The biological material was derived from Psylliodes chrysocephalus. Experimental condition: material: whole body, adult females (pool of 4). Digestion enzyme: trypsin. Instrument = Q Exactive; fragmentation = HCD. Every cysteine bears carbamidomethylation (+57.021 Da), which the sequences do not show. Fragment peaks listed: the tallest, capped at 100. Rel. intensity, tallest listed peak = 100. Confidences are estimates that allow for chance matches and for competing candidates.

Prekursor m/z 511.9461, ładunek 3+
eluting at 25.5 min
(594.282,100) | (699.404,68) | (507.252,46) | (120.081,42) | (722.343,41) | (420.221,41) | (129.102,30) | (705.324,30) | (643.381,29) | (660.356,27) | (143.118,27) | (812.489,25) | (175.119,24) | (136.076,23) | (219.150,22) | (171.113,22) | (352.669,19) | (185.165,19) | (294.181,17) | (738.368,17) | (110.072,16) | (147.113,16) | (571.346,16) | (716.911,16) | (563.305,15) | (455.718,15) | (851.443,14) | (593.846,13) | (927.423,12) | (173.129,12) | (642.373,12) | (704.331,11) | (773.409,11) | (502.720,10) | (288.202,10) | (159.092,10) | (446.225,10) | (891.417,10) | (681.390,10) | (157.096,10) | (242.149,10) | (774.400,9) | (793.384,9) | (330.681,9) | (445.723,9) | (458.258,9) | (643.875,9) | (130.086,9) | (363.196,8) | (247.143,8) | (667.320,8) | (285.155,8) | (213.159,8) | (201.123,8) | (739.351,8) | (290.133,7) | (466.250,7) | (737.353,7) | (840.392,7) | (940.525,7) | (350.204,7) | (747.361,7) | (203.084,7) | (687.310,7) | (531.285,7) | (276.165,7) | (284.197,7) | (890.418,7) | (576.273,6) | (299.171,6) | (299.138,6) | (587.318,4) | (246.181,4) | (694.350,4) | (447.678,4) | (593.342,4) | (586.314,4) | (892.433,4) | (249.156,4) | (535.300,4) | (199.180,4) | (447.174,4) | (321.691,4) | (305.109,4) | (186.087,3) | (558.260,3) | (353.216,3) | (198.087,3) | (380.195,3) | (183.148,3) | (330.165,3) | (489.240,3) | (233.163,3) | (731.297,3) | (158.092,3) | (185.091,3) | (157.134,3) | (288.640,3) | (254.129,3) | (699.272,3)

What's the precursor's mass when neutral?
1532.816 Da, found by subtracting 1.00728 from the m/z and multiplying the difference by 3.

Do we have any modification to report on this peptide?
Negative.

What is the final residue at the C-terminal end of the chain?
R, that is, arginine.

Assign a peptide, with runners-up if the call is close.
KSELLAGLQSSGSTR
Probability correct: 99%

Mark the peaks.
{"143.118": "internal GL-CO", "158.092": "y1-NH3+", "171.113": "internal GL", "175.119": "y1+", "242.149": "internal LQ", "254.129": "y5++", "276.165": "y2+", "288.640": "y6-H2O++", "299.171": "internal GLQ", "321.691": "b6++", "330.165": "internal SEL", "350.204": "b7++", "352.669": "y7-H2O++", "363.196": "y3+", "420.221": "y4+", "458.258": "b4+", "489.240": "y5-H2O+", "507.252": "y5+", "571.346": "b5+", "576.273": "y6-H2O+", "586.314": "b12++", "594.282": "y6+", "642.373": "b6+", "681.390": "b7-H2O+", "694.350": "y14-H2O++", "699.404": "b7+", "704.331": "y7-H2O+", "705.324": "y7-NH3+", "722.343": "y7+", "812.489": "b8+", "892.433": "y9+"}

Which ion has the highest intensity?
It is y6+ at m/z 594.282: the last 6 residues (SSGSTR), charge 1+.